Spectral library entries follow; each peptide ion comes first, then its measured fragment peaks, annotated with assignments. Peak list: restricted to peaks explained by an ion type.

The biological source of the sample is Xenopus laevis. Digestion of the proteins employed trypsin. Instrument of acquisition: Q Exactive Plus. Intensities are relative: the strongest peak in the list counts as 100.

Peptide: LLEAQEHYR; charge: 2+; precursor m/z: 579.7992
86.097 100 Imm-L/I
110.072 29 Imm-H
199.180 89 a2
227.174 35 b2
457.714 10 y7-H2O^2
475.239 12 y3
732.335 12 y5
803.374 43 y6
932.415 76 y7
P(correct): 98%

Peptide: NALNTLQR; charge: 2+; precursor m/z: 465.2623
86.097 84 Imm-L/I
87.056 8 a1
158.092 90 a2
175.119 29 y1
186.087 68 b2
299.171 25 b3
416.257 8 y3
517.307 26 y4
631.352 100 y5
744.435 55 y6
P(correct): 99%

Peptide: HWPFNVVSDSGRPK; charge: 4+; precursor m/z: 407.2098
120.081 100 Imm-F
129.102 10 y1-H2O
175.071 26 int. SD-CO
186.124 13 int. NV-CO
203.065 27 int. SD
214.118 7 int. NV
296.150 29 a2
301.162 11 int. SGR
324.144 77 b2
359.172 8 int. PFN
364.687 8 y7-H2O^2
373.690 42 y7^2
421.196 21 b3
423.225 12 y8^2
457.285 13 y4
544.320 78 y5
568.265 31 b4
659.346 46 y6
682.310 28 b5
746.378 52 y7
P(correct): 99%